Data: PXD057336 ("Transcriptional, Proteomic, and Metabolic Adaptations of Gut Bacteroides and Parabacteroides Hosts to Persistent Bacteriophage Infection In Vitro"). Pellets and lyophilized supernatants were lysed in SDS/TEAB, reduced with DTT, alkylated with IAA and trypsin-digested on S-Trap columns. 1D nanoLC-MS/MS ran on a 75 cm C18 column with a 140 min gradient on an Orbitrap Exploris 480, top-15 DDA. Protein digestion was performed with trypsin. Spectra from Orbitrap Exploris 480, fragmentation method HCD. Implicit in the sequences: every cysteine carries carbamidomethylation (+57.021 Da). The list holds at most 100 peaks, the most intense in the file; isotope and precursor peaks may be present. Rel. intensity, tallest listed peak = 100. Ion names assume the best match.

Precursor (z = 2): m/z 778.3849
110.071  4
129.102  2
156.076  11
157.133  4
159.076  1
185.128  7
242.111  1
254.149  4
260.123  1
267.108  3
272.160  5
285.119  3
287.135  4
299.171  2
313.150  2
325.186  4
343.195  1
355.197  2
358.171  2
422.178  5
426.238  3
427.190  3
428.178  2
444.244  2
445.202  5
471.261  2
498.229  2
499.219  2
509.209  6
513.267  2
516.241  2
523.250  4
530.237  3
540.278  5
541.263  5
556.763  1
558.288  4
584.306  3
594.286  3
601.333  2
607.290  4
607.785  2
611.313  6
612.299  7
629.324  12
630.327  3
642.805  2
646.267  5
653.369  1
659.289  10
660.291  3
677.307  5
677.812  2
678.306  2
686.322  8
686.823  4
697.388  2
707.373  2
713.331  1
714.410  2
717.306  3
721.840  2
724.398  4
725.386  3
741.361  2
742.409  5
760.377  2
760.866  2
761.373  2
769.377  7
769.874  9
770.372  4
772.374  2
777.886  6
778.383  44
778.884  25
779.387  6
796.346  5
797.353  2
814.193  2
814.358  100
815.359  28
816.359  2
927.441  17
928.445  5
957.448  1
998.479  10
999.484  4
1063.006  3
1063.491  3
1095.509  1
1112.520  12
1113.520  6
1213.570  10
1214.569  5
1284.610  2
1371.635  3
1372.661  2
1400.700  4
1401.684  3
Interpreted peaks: 156.076 y(1) +H; 285.119 y(2) +E; 422.178 y(3) +H; 509.209 y(4) +S; 646.267 y(5) +H; 717.306 y(6) +A; 814.358 y(7) +P; 927.441 y(8) +I; 998.479 y(9) +A; 1112.520 y(10) +N; 556.763 y(10)^2+; 1213.570 y(11) +T; 607.290 y(11)^2+; 1284.610 y(12) +A; 642.805 y(12)^2+; 1371.635 y(13) +S; 686.322 y(13)^2+; 721.840 y(14)^2+ +A; 185.128 b(2) +LA; 272.160 b(3) +S; 343.195 b(4) +A; 444.244 b(5) +T; 558.288 b(6) +N; 629.324 b(7) +A; 742.409 b(8) +I; 1400.700 b(14); 267.108 y(2)-H2O; 796.346 y(7)-H2O; 713.331 y(14)-NH3^2+; 254.149 b(3)-H2O; 325.186 b(4)-H2O; 426.238 b(5)-H2O; 540.278 b(6)-H2O; 541.263 b(6)-NH3; 611.313 b(7)-H2O; 612.299 b(7)-NH3; 724.398 b(8)-H2O; 725.386 b(8)-NH3; 157.133 a(2); 601.333 a(7); 714.410 a(8); 769.377 precursor-H2O^2+; 769.874 precursor-NH3^2+; 778.383 precursor^2+; 159.076 int AS; 242.111 int SAT-H2O; 260.123 int SAT; 287.135 int ATN; 299.171 int NAI; 358.171 int ATNA; 659.289 int PAHSHE; 110.071 Imm-H; 630.327 b(7) M+1; 660.291 int PAHSHE M+1; 686.823 y(13)^2+ M+1; 770.372 precursor-NH3^2+ M+1; 778.884 precursor^2+ M+1; 779.387 precursor^2+ M+2; 797.353 y(7)-H2O M+1; 815.359 y(7) M+1; 816.359 y(7) M+2; 928.445 y(8) M+1; 999.484 y(9) M+1; 1113.520 y(10) M+1; 1214.569 y(11) M+1
Likeliest peptide: LASATNAIPAHSHEH, 99%
Mass error: +0.9 ppm | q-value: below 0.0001 | Order taken from the database: none